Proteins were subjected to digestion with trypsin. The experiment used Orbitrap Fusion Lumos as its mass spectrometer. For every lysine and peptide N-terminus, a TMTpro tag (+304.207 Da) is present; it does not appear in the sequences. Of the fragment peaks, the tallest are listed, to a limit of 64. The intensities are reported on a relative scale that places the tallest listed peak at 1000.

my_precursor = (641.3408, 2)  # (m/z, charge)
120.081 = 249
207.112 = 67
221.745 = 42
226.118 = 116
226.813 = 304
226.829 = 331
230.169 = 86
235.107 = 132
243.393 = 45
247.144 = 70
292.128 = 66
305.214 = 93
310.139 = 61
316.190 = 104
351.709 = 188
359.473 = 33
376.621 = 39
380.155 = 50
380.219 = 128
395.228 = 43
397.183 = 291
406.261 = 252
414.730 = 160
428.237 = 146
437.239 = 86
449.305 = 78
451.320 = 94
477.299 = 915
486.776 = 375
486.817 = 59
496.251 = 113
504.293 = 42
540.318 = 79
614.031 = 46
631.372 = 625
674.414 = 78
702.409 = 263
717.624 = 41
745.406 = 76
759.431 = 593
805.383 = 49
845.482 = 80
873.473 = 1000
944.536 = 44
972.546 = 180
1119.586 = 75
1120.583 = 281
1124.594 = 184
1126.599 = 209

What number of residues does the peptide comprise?
Length: 11 residues.

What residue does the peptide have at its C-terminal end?
Residue: glycine (G).

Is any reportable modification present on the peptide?
None.

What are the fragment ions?
310.139 y3
805.383 y9
406.261 b1
477.299 b2
631.372 b4
702.409 b5
759.431 b6
873.473 b7
972.546 b8
292.128 y3-H2O
449.305 a2
674.414 a5
845.482 a7
207.112 int FS-CO
226.118 int APG
235.107 int FS
247.144 int VF
397.183 int PGAGN
496.251 int PGAGNV
120.081 imm F
305.214 intact tag

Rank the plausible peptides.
{"TAPGAGNVFSG": "very high"}

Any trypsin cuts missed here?
The peptide contains none.

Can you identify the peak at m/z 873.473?
It is b7 at m/z 873.473: the first 7 residues (TAPGAGN), charge 1+.

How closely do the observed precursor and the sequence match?
The computed m/z is 641.3416; the error is therefore -1.2 ppm.

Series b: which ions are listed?
b1, b2, b4, b5, b6, b7 and b8.